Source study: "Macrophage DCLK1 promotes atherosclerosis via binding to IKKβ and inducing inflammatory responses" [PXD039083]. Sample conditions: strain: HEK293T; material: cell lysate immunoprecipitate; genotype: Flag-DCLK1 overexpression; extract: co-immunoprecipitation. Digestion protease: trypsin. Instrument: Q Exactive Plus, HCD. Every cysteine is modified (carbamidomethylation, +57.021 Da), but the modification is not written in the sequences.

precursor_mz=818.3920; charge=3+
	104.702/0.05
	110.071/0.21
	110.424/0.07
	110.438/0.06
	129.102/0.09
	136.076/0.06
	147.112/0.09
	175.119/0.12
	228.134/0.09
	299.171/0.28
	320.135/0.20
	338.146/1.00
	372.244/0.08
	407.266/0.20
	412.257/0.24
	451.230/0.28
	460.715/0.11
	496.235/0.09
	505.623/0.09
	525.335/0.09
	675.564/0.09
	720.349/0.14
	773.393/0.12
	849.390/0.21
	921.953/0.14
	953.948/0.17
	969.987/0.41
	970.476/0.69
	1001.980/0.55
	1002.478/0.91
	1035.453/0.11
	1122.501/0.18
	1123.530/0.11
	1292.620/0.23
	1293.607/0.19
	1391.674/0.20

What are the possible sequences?
EAHLPPGAM[+15.9949]AAVGLSWEECKQR
P(correct): 99%
Alternative assignments: nothing close

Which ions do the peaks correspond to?
mz,ion
110.07,imm. H
175.12,y1
228.13,internal-AVG
299.17,internal-AAVG
320.14,b3-H2O
338.15,b3
451.23,b4
460.72,b9²⁺
496.24,b10²⁺
720.35,y5
773.39,b8
849.39,y6
1001.98,y18²⁺
1002.48,y18²⁺ isotope
1035.45,y7
1122.50,y8
1292.62,y10
1391.67,y11

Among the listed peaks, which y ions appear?
y1, y5, y6, y7, y8, y10, y11 and y18.

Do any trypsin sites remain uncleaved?
Cleavage did not occur after K20; the total is 1.

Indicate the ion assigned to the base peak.
The ion b3 accounts for m/z 338.146: the first 3 residues (EAH), charge 1+.

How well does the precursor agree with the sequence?
The m/z should be 818.3949 in theory, so the error is -3.5 ppm.